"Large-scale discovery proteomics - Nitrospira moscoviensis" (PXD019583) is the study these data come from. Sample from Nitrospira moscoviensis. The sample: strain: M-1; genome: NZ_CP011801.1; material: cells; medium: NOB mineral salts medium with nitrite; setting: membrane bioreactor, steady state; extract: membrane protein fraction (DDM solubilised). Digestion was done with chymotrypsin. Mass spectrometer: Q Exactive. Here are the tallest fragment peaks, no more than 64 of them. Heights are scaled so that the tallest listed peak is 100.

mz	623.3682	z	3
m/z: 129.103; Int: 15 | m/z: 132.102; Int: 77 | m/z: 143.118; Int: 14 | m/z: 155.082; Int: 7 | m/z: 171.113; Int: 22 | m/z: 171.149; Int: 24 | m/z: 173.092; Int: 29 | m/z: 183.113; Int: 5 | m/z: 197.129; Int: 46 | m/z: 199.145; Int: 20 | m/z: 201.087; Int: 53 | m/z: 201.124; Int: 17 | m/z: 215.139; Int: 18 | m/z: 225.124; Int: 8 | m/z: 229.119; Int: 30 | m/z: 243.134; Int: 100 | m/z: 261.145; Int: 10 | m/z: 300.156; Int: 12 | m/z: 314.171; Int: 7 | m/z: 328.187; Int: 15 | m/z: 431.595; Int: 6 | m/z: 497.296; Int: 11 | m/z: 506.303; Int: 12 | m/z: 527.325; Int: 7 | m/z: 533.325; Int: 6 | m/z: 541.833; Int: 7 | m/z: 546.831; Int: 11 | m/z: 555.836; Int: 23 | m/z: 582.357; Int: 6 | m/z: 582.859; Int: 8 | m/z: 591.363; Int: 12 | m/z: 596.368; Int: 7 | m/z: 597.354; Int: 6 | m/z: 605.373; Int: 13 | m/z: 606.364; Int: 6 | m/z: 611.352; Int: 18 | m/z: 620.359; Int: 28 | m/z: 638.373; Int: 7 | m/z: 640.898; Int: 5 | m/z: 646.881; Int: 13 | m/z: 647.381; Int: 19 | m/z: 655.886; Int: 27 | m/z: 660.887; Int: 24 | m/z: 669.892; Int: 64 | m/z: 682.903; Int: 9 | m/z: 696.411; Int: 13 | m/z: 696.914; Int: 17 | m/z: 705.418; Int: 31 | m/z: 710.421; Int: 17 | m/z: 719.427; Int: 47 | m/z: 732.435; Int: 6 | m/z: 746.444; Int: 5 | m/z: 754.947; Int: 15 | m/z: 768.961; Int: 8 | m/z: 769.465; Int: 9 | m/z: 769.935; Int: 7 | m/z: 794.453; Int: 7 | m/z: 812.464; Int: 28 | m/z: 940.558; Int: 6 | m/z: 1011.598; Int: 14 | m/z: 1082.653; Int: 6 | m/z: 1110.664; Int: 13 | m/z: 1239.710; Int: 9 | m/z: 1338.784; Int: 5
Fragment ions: 132.102 [y1 +L], 261.145 [y2 +E], 243.134 [b2 +EI], 812.464 [b7], 940.558 [b8 +K], 1011.598 [b9 +A], 506.303 [b9++], 1110.664 [b10 +V], 555.836 [b10++], 1239.710 [b11 +E], 620.359 [b11++], 1338.784 [b12 +V], 669.892 [b12++], 719.427 [b13++ +V], 768.961 [b14++ +V], 314.171 [y3-H2O], 225.124 [b2-H2O], 794.453 [b7-H2O], 497.296 [b9-H2O++], 546.831 [b10-H2O++], 611.352 [b11-H2O++], 660.887 [b12-H2O++], 710.421 [b13-H2O++], 215.139 [a2], 143.118 [GI-CO internal], 171.113 [GI internal], 171.149 [VV-CO internal], 173.092 [AE-CO internal], 199.145 [VV internal], 201.087 [AE internal], 201.124 [ID-CO internal], 229.119 [ID internal], 300.156 [AVE internal], 328.187 [VEV internal], 769.465 [b14++ M+1]
Interpretation: EIKRGIDKAVEVVVAEL (prob. 0.99)
Elemental formula: C83H146N22O26 | Intensity explained: 71% | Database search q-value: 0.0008 | Protein's organism: Nitrospira moscoviensis | Measured neutral mass: 1867.083 Da | Specificity: one end was not made by the enzyme | Residues the ladder does not order: E1-I2, K3-D7